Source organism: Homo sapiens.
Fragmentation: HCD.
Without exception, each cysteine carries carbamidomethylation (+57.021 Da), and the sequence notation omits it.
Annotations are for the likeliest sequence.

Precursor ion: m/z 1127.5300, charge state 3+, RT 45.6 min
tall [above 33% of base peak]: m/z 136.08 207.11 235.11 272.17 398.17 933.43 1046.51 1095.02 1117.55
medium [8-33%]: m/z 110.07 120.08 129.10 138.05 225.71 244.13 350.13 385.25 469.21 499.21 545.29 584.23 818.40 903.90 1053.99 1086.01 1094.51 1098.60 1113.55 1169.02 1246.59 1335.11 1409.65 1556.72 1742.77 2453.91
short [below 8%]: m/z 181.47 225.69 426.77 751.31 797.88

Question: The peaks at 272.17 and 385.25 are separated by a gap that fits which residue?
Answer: It works out to 113.08, which fits leucine or isoleucine (L/I) (residue mass 113.08).

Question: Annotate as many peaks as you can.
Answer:
- 272.17: y2+ +PR
- 385.25: y3+ +I
- 545.29: y4+ +C
- 818.40: y6+ +CL
- 933.43: y7+ +D
- 1046.51: y8+ +L
- 1117.55: y9+ +A
- 1246.59: y10+ +E
- 1409.65: y11+ +Y
- 1556.72: y12+ +F
- 1742.77: y14+ +GE
- 235.11: b2+ +SF
- 398.17: b3+ +Y
- 469.21: b4+ +A
- 584.23: b5+ +D
- 207.11: a2+
- 244.13: int DK
- 350.13: int YAD
- 120.08: immonium F
- 136.08: immonium Y

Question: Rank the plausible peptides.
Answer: SFYADKPETTKEQLGEFYEALDCLCIPR
Confidence: near certain, 99%

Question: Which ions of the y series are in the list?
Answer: y2, y3, y4, y6, y7, y8, y9, y10, y11, y12 and y14.

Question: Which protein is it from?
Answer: Alpha-1-acid glycoprotein 2 (ORM2, P19652), residues 143 to 170.